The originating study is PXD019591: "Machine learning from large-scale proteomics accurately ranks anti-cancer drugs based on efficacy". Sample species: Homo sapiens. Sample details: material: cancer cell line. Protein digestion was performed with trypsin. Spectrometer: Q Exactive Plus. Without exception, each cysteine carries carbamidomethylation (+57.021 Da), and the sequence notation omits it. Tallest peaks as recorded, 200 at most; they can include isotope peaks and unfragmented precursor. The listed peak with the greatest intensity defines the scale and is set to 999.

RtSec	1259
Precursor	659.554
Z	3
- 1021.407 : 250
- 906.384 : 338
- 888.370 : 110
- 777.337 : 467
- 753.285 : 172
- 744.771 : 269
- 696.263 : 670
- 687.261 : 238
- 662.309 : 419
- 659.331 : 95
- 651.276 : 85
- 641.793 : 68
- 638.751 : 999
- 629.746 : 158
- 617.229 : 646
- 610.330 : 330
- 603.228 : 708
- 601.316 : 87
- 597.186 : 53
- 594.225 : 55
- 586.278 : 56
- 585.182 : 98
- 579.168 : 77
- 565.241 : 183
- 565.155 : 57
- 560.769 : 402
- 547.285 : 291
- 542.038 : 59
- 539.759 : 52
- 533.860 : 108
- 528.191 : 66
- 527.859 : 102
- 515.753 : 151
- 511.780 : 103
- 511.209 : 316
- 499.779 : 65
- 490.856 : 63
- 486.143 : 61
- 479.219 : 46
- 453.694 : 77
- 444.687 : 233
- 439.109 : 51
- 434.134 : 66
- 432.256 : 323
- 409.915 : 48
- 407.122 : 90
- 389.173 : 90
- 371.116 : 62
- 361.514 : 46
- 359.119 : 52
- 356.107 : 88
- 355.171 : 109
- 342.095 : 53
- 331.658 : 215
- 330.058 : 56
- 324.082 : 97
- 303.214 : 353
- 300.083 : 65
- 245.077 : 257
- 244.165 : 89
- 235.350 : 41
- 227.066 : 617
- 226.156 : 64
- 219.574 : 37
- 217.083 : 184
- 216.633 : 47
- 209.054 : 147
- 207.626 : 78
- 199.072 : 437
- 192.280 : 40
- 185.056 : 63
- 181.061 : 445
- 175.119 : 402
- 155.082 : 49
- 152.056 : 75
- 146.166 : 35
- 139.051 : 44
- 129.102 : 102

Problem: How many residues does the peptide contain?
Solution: 16 residues in total.

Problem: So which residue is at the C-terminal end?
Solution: Arginine [R].

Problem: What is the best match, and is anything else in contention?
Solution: EDENDAS[+79.9663]DDEDDDEKR
ID confidence: firm
Close rivals: -

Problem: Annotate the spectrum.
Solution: y1 (175.119) | y3-H2O++ (207.626) | y3++ (216.633) | a2 (217.083) | b2-H2O (227.066) | b2 (245.077) | y2 (303.214) | y5++ (331.658) | b3-H2O (356.107) | int DEN (359.119) | y6++ (389.173) | y3 (432.256) | y7-H2O++ (444.687) | y7++ (453.694) | y8++ (511.209) | y4 (547.285) | b5-H2O (585.182) | y10-H3PO4++ (603.228) | y11-H3PO4++ (638.751) | y5 (662.309) | y12-H3PO4++ (696.263) | y13-H3PO4++ (753.285) | y6 (777.337) | y7-H2O (888.370) | y7 (906.384) | y8 (1021.407)